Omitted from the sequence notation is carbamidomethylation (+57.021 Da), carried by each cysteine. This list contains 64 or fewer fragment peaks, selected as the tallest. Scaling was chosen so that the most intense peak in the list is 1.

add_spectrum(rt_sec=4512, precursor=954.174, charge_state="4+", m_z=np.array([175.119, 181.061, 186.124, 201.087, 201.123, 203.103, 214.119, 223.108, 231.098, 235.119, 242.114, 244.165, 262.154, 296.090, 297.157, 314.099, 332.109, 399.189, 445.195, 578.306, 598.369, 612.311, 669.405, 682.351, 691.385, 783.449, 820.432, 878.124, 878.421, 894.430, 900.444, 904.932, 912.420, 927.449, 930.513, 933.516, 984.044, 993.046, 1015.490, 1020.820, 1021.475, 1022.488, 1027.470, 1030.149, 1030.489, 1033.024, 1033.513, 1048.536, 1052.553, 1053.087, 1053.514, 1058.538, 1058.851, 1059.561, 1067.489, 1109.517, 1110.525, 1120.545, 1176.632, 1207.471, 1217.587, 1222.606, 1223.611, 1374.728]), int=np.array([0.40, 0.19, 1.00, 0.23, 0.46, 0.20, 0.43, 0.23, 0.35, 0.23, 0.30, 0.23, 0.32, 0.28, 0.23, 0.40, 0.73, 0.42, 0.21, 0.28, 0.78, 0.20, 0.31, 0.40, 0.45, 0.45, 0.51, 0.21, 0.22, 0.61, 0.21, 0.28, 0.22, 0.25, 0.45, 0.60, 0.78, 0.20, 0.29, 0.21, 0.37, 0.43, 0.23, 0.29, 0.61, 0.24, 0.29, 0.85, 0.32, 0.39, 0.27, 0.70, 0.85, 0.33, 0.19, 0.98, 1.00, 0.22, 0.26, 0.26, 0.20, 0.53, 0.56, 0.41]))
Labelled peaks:
y1 +R: 175.119
y4 +QFQ: 578.306
y5 +I: 691.385
y6 +E: 820.432
y7 +I: 933.516
y8 +D: 1048.536
y9 +K: 1176.632
y11 +PT: 1374.728
y17(2+): 1033.024
y25(3+): 1030.489
b3 +ESD: 332.109
b4 +I: 445.195
y17-H3PO4(2+): 984.044
y18-H3PO4(2+): 1052.553
b3-H2O: 314.099
Plausible peptides:
#1 ESDILS[Phospho]DEDEDFHHPLKQGS[Phospho]PTKDIEIQFQR, 0.90
Matched intensity: 28%; Bond coverage: 12 of 30; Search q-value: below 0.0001

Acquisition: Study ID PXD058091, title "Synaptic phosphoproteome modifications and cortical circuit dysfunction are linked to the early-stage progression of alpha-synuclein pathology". The analysed material came from Mus musculus. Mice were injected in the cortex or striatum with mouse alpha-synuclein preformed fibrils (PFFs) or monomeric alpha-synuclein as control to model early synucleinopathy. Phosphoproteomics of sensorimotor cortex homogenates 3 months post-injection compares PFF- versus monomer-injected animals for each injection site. The sample: strain: C57; material: sensorimotor cortex homogenate; treatment: monomeric alpha-synuclein (control); time: 3 months post-injection; extract: phosphopeptide enrichment (PolyMAC). The digesting enzyme was trypsin. Precursors were fragmented using HCD; instrument: Orbitrap Fusion Lumos.